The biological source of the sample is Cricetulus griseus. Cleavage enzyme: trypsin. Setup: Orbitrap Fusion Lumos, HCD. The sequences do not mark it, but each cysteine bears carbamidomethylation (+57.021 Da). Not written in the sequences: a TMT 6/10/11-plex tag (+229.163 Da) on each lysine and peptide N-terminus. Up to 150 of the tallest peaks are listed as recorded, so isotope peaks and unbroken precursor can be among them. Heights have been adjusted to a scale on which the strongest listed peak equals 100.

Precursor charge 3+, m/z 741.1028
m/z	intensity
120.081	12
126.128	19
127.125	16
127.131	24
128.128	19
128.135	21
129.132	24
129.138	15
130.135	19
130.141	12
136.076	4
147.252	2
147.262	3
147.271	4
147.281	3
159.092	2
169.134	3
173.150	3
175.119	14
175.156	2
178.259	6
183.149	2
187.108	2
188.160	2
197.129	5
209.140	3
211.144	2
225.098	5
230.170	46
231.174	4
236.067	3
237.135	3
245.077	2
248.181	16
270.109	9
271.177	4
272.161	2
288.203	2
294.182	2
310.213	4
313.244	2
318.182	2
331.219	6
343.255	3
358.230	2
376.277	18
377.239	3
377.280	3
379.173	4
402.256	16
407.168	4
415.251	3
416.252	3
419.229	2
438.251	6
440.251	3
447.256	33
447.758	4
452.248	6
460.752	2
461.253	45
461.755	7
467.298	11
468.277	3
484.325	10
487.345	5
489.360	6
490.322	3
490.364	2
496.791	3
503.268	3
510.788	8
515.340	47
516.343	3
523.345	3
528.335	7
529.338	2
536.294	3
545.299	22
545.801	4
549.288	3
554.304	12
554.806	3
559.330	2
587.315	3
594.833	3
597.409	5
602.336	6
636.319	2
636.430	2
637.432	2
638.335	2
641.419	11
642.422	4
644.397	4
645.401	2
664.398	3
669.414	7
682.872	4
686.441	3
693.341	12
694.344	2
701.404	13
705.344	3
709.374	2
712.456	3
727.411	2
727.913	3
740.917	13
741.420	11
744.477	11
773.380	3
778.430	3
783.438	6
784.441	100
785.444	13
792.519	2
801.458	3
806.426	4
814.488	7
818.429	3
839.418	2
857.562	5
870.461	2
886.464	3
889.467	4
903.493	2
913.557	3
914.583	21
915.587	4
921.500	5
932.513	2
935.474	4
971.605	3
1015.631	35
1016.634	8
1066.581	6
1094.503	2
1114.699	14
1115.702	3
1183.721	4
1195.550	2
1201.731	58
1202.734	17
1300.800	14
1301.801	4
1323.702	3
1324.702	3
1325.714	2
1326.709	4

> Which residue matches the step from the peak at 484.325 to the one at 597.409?
A gap of 113.084 fits leucine or isoleucine (L/I), residue mass 113.084.

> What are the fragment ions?
175.119 is y(1) +R, 288.203 is y(2) +L, 484.325 is y(4) +PV, 597.409 is y(5) +L, 744.477 is y(6) +F, 857.562 is y(7) +I, 914.583 is y(8) +G, 1015.631 is y(9) +T, 1114.699 is y(10) +V, 1201.731 is y(11) +S, 1300.800 is y(12) +V, 331.219 is b(1) +T, 402.256 is b(2) +A, 515.340 is b(3) +L, 669.414 is b(5) +PG, 784.441 is b(6) +D, 921.500 is b(7) +H, 461.253 is b(7)++, 510.788 is b(8)++ +V, 554.304 is b(9)++ +S, 682.872 is b(12)++ +VTG, 271.177 is y(2)-NH3, 467.298 is y(4)-NH3, 1183.721 is y(11)-H2O, 903.493 is b(7)-H2O, 452.248 is b(7)-H2O++, 545.299 is b(9)-H2O++, 594.833 is b(10)-H2O++, 487.345 is a(3), 641.419 is a(5), 169.134 is int(PV-CO), 183.149 is int(LP-CO), 187.108 is int(VS), 197.129 is int(PV), 209.140 is int(HV-CO), 211.144 is int(LP), 237.135 is int(HV), 270.109 is int(PGD), 272.161 is int(TGI), 310.213 is int(LPV), 318.182 is int(GIF), 407.168 is int(PGDH), 419.229 is int(TGIF), 120.081 is immonium F, 230.170 is tag ion, 126.128 is reporter ion, 127.125 is reporter ion, 127.131 is reporter ion, 128.128 is reporter ion, 128.135 is reporter ion, 129.132 is reporter ion, 129.138 is reporter ion, 130.135 is reporter ion, 130.141 is reporter ion, 231.174 is tag ion 13C, 461.755 is b(7)++ 13C, 516.343 is b(3) 13C, 545.801 is b(9)-H2O++ 13C, 554.806 is b(9)++ 13C, 642.422 is a(5) 13C, 785.444 is b(6) 13C, 915.587 is y(8) 13C, 1016.634 is y(9) 13C, 1115.702 is y(10) 13C, 1202.734 is y(11) 13C, 1301.801 is y(12) 13C

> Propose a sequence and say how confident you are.
TALPGDHVSVTGIFLPVLR, high, 99%
Looks chimeric with: YSSAAEAVSKPDGM(+15.99)AILGVFLK (4+), giving 376.277 is y(1), 489.360 is y(2), 636.430 is y(3), 638.335 is b(4), 709.374 is b(5), 792.519 is y(5)